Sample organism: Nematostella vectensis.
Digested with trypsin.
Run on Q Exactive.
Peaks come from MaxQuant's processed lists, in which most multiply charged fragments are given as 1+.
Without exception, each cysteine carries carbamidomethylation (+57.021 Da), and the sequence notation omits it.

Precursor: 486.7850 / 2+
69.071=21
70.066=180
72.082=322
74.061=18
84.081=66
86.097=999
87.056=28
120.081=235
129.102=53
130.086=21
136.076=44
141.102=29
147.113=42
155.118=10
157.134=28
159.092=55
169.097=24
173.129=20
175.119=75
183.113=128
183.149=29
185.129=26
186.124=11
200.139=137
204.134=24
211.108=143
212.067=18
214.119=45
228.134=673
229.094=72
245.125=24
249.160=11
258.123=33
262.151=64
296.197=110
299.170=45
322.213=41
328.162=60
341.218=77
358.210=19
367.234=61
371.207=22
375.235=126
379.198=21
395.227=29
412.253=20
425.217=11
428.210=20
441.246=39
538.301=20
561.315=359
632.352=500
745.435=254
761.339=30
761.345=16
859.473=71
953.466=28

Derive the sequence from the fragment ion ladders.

Precursor: m/z 486.7850; charge: 2+; neutral mass: 971.555 Da.

Starting from water plus a proton (19.018), the y series reads from the C-terminus:
y1 175.119: +156.101 = R
y2 262.151: +87.032 = S
y3 375.235: +113.084 = L/I
y4 561.315: +186.080 = W
y5 632.352: +71.037 = A
y6 745.435: +113.083 = L/I
y7 859.473: +114.038 = N
Subtracting the last y ion from MH+: 113.09 = L/I

For the b series, read from the N-terminus and start from a proton (1.007):
b2 228.134: +227.127 = maybe A + R, or L/I + N, or Q + V; order not shown
b3 341.218: +113.084 = L/I
b4 412.253: +71.035 = A

Sequence matched: LNIAWLSR (theoretical mass 971.555 Da). The ladders do not distinguish L from I.

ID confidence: firm
Fragment assignments: {"175.119": "y1", "262.151": "y2", "375.235": "y3", "561.315": "y4", "632.352": "y5", "745.435": "y6", "859.473": "y7", "228.134": "b2", "341.218": "b3", "412.253": "b4", "245.125": "y2-NH3", "358.210": "y3-NH3", "211.108": "b2-NH3", "395.227": "b4-NH3", "200.139": "a2", "157.134": "int. IA-CO", "185.129": "int. IA", "258.123": "int. AW", "299.170": "int. NIA", "371.207": "int. IAW", "86.097": "imm. L/I", "87.056": "imm. N", "159.092": "imm. W"}